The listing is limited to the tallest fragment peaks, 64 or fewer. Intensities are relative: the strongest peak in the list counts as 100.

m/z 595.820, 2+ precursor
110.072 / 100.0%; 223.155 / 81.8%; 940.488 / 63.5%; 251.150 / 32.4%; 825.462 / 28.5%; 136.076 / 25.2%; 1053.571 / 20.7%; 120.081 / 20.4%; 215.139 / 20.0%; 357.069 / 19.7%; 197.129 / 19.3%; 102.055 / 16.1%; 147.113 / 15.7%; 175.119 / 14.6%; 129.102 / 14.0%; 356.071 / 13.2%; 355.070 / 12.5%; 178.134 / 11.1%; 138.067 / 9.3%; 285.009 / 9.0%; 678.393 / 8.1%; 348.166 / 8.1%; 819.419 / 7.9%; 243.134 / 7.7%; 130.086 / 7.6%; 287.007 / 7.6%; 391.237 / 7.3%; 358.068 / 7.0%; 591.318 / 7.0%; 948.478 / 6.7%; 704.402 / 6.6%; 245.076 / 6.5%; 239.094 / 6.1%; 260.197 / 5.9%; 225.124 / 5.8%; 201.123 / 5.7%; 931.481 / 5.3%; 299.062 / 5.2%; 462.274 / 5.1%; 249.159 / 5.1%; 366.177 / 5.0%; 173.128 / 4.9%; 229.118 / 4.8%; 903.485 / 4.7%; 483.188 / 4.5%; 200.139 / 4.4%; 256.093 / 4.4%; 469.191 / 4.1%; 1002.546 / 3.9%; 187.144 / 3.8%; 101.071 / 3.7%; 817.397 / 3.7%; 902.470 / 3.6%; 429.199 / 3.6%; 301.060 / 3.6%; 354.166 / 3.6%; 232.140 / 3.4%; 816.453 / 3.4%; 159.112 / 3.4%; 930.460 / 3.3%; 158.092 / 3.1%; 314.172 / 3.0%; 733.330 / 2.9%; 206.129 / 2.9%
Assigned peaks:
- y1 +R, 175.119
- y2 +G, 232.140
- y6, 678.393
- y7 +F, 825.462
- y8 +D, 940.488
- y9 +I, 1053.571
- b2 +HI, 251.150
- b3 +D, 366.177
- b6 +FGY, 733.330
- y1-NH3, 158.092
- b3-H2O, 348.166
- a2, 223.155
- internal ID-CO, 201.123
- internal ID, 229.118
- internal DFGY, 483.188
- imm(H), 110.072
- imm(F), 120.081
- imm(Y), 136.076
Peptide: HIDFGYILGR, 99%
Modifications: none
Explained intensity: 56%
From protein: Phosphatidylinositol 3-kinase catalytic subunit type 3 (PIK3C3, Q8NEB9)
Measured neutral mass: 1189.625 Da
Residues whose order the peaks leave open: G5-Y6

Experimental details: The analysed material came from Homo sapiens. Conditions of this sample: run type: fraction series; strain: HCCLM3; material: cells; health: hepatocellular carcinoma; method: Q Exactive, data-dependent LC-MS/MS. Acquired with HCD fragmentation.